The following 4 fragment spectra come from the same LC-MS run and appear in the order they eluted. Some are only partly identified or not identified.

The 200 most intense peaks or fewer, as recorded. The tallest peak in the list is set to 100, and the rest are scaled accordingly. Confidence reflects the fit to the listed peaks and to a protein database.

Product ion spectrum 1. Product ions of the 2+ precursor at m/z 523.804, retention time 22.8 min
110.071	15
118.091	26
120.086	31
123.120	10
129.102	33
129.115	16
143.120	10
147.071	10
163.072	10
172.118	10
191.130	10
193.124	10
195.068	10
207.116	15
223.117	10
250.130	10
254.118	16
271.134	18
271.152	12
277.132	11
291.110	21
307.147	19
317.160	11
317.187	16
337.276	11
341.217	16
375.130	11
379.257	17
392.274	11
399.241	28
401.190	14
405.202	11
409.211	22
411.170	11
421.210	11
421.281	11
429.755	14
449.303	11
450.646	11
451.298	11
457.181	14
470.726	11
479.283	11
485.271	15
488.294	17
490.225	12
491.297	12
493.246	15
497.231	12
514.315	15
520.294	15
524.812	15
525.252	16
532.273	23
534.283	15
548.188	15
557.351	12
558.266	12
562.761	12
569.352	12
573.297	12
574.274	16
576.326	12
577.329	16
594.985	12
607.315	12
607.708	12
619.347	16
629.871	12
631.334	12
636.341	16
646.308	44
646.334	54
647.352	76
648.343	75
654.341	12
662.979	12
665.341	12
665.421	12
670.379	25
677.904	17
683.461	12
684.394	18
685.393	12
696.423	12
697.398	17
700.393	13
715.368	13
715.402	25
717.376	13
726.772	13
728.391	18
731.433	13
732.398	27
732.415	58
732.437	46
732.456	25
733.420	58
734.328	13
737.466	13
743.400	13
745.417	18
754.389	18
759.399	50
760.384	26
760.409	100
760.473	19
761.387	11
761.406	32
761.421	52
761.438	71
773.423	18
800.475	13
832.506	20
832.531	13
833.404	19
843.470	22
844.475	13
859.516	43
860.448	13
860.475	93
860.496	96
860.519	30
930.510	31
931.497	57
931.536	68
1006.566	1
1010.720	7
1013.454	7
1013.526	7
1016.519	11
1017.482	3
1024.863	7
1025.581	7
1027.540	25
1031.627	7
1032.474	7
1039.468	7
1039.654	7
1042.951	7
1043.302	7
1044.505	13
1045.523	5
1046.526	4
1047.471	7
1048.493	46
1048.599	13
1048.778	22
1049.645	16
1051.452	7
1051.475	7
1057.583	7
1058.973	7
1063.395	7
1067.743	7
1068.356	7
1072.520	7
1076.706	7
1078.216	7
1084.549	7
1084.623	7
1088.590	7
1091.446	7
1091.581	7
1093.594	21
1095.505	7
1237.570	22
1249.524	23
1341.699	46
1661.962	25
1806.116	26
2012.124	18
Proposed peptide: not identified

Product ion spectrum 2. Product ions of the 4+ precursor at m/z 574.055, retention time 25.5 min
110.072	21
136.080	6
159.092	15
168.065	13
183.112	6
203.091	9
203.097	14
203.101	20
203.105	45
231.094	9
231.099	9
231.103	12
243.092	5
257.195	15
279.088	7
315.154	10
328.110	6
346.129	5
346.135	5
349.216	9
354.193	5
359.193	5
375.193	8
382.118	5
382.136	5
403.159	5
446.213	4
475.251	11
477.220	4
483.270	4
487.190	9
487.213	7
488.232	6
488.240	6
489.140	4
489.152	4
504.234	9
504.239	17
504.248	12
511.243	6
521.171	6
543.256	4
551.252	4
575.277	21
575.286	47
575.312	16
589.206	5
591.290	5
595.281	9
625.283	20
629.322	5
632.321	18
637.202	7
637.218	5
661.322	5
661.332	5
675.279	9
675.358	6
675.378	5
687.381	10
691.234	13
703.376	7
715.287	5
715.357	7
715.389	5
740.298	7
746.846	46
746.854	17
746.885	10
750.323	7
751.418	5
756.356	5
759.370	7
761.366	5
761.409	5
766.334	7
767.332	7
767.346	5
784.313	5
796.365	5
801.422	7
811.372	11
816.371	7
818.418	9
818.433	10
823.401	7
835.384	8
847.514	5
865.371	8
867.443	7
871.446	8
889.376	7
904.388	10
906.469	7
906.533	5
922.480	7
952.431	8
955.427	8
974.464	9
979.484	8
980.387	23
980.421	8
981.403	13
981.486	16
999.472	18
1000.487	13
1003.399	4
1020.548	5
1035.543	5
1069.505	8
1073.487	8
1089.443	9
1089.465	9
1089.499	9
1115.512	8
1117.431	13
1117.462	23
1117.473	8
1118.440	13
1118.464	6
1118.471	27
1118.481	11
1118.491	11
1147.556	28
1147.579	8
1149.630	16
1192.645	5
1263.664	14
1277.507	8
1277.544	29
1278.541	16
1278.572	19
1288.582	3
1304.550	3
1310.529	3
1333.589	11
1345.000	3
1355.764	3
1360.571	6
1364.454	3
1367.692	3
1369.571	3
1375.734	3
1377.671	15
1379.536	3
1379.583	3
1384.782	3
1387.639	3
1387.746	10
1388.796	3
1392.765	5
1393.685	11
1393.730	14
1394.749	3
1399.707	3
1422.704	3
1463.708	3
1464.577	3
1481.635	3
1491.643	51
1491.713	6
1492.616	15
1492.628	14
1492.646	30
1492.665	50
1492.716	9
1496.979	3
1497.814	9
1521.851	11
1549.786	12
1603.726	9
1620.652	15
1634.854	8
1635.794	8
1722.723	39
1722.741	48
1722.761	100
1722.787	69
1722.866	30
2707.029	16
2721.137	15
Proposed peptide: no peptide assigned

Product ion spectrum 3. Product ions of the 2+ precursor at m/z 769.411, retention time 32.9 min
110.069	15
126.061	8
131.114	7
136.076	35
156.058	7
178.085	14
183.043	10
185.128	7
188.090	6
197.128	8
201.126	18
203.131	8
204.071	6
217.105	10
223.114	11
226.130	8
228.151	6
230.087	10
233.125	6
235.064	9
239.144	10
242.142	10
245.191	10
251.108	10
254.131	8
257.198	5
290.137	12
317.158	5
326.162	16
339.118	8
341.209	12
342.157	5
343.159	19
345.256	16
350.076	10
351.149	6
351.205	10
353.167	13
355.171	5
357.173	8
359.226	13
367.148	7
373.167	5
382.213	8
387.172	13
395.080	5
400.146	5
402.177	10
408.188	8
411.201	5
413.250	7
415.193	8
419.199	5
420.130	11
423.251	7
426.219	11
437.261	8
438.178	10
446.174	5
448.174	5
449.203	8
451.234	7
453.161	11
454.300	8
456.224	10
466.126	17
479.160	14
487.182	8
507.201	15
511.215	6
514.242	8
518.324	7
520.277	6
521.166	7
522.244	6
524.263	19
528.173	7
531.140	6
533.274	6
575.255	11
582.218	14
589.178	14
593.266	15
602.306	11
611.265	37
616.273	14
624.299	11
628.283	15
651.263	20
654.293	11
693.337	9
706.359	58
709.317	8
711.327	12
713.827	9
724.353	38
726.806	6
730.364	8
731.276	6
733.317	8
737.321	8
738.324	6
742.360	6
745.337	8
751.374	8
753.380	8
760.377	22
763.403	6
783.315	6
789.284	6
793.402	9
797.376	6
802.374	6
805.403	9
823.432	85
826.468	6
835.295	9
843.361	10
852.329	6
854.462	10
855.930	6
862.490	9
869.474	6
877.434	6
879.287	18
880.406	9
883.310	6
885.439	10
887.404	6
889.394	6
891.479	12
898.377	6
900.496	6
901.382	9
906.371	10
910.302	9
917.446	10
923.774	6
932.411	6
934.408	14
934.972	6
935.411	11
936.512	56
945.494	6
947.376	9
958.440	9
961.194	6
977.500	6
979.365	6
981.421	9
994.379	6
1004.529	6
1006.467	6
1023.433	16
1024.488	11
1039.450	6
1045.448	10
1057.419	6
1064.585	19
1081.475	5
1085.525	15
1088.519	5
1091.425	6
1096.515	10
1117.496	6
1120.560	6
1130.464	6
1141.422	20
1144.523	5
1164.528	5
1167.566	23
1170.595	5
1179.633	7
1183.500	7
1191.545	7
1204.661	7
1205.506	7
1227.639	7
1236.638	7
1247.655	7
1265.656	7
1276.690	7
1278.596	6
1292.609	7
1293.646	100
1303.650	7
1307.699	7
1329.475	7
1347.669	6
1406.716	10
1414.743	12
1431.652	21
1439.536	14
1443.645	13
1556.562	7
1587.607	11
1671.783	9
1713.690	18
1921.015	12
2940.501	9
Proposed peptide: DATVHSIVIQDGGLL
Posterior probability: 0.95
Not ruled out: none found
Order not fixed by the main ion series: D1-S6
Marked peaks:
359.226 → y4
602.306 → y6 +QD
611.265 → b6
724.353 → b7 +I
823.432 → b8 +V
936.512 → b9 +I
1064.585 → b10 +Q
1236.638 → b12 +DG
1293.646 → b13 +G
1406.716 → b14 +L
593.266 → b6-H2O
706.359 → b7-H2O
805.403 → b8-H2O
343.159 → internal DGGL
357.173 → internal IQD
454.300 → internal IVIQ
110.069 → imm. H

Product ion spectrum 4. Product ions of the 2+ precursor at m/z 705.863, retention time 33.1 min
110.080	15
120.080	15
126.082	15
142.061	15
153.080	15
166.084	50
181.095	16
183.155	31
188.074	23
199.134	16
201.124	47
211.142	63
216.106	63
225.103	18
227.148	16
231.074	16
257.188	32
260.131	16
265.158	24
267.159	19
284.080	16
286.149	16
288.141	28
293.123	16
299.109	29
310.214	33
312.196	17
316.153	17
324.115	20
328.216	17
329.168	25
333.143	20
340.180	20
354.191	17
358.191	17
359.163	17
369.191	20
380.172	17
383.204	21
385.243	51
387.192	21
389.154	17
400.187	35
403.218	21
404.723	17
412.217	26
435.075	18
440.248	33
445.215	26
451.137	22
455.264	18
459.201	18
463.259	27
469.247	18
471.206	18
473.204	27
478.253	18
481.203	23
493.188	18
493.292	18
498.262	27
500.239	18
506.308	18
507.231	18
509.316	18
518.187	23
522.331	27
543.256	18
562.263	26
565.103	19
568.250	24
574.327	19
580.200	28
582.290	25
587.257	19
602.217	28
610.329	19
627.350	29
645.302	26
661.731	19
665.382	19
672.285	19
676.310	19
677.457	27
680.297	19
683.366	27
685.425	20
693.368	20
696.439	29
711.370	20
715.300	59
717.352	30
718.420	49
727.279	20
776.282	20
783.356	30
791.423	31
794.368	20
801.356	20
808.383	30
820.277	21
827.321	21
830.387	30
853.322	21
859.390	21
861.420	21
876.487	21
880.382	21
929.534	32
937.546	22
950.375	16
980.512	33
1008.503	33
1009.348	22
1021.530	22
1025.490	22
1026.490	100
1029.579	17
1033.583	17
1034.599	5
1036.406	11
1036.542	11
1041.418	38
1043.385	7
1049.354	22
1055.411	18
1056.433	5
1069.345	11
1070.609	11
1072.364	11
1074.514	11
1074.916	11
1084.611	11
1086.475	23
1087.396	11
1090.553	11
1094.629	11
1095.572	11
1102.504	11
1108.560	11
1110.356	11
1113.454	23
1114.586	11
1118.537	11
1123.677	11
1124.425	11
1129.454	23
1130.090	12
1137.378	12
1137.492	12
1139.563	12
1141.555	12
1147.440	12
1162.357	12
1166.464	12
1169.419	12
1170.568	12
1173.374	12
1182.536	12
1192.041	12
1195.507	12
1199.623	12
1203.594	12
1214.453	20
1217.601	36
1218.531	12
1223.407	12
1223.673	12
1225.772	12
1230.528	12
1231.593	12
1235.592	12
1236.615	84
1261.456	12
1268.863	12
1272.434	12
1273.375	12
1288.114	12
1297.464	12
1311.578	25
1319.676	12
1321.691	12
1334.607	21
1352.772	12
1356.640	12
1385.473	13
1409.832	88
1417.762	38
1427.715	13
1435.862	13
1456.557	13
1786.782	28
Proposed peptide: unidentified

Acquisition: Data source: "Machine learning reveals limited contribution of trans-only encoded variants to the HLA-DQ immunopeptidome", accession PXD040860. Sample organism: Homo sapiens. Sample conditions: run type: fraction series; strain: IHW09052; material: HLA-homozygous B lymphoblastoid cells; medium: RPMI with 15% fetal bovine serum and sodium pyruvate; extract: HLA-DQ-bound peptides (SPVL3 antibody affinity eluate); fraction: RP-HPLC fraction 23. Protease: none. Instrument = TripleTOF 5600.